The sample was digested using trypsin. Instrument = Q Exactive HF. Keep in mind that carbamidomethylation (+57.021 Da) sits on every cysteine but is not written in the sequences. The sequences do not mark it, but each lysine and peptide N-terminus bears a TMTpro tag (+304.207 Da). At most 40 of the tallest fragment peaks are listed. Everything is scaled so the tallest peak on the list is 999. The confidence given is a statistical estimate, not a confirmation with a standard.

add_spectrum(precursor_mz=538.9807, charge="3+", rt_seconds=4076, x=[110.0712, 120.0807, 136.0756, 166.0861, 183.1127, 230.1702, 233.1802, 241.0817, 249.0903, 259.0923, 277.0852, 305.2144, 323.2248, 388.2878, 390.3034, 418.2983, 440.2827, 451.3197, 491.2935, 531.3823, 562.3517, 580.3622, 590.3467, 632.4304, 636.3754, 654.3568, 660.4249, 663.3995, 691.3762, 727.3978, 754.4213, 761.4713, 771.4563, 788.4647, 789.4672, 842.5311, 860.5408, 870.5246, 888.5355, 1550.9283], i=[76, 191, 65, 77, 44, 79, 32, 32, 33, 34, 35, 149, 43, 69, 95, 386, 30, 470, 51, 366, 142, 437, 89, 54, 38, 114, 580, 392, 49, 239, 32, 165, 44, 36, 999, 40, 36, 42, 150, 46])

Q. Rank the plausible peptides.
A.
- ILEEVM[Oxidation]EK	very strong

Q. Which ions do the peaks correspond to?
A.
ion	m/z
b4	789.4672
b3	660.4249
y1	451.3197
y2	580.3622
y3-CH4SO	663.3995
b1	418.2983
b2	531.3823
y3	727.3978
a4	761.4713
b5	888.5355
intact tag	305.2144
y2-H2O	562.3517
a1	390.3034
a3	632.4304
b4-H2O	771.4563
b5-H2O	870.5246
a5	860.5408
internal M[Oxidation]E	277.0852
internal EE	259.0923
internal M[Oxidation]E-CO	249.0903
internal EE-H2O	241.0817

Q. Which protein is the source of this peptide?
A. Endoplasmic reticulum junction formation protein lunapark (Lnpk, A6HMC2), residues 119 to 126.